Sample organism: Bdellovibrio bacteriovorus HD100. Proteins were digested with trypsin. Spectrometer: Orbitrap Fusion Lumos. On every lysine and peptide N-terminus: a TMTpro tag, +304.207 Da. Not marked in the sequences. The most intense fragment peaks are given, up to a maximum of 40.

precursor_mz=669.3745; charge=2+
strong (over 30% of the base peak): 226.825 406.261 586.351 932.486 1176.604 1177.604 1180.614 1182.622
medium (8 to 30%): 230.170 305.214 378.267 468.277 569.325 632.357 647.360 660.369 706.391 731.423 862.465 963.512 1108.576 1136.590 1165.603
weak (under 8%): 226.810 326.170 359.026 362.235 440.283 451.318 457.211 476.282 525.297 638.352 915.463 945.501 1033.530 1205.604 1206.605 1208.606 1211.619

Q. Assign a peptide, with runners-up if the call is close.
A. TPEVMTLSR
ID confidence: firm

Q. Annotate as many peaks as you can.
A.
  476.28 y4
  706.39 y6
  932.49 y8
  406.26 b1
  632.36 b3
  731.42 b4
  862.47 b5
  963.51 b6
  915.46 y8-17
  945.50 b6-18
  378.27 a1
  660.37 precursor-18^2
  326.17 PEV internal
  457.21 PEVM internal
  305.21 cleaved tag

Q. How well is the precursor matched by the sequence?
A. Calculated m/z 669.3745 implies an error of -0.1 ppm.